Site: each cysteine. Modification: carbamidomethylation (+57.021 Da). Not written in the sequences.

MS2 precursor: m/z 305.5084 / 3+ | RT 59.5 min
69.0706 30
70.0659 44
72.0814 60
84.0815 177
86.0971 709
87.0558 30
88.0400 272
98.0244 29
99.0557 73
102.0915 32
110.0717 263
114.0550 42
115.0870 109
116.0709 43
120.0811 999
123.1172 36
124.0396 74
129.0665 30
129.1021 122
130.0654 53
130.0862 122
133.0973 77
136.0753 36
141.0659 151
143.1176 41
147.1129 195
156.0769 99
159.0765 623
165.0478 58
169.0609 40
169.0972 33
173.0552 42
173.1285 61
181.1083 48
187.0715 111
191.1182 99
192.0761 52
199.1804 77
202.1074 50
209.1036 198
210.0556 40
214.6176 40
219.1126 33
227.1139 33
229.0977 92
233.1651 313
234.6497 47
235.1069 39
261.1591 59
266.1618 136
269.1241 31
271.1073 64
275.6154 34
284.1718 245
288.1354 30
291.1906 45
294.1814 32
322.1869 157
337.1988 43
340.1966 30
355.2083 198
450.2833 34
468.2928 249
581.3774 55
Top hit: DAFILAHK (confidence 99%)
Molecular formula: C43H67N11O11
Error: +1.3 ppm
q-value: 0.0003
Protein: Translocon-associated protein subunit beta (trap-2, Q22169)
Protein's organism: Caenorhabditis elegans
Measured neutral mass: 913.503 Da
Residues whose order the peaks leave open: D1-A2
What each peak is: 147.1129 is y1; 284.1718 is y2; 355.2083 is y3; 468.2928 is y4; 234.6497 is y4^2; 581.3774 is y5; 291.1906 is y5^2; 187.0715 is b2; 129.1021 is y1-H2O; 130.0862 is y1-NH3; 266.1618 is y2-H2O; 337.1988 is y3-H2O; 450.2833 is y4-H2O; 169.0609 is b2-H2O; 88.0400 is a1; 159.0765 is a2; 181.1083 is int. AH-CO; 191.1182 is int. AF-CO; 209.1036 is int. AH; 219.1126 is int. AF; 233.1651 is int. FI-CO; 261.1591 is int. FI; 322.1869 is int. LAH; 84.0815 is K-NH3 immonium; 86.0971 is L/I immonium; 110.0717 is H immonium; 120.0811 is F immonium

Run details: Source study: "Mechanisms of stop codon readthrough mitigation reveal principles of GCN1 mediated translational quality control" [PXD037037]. Species listed for the study: Caenorhabditis elegans and Homo sapiens. For digestion, trypsin was used. Instrument: Q Exactive HF; fragmentation: HCD.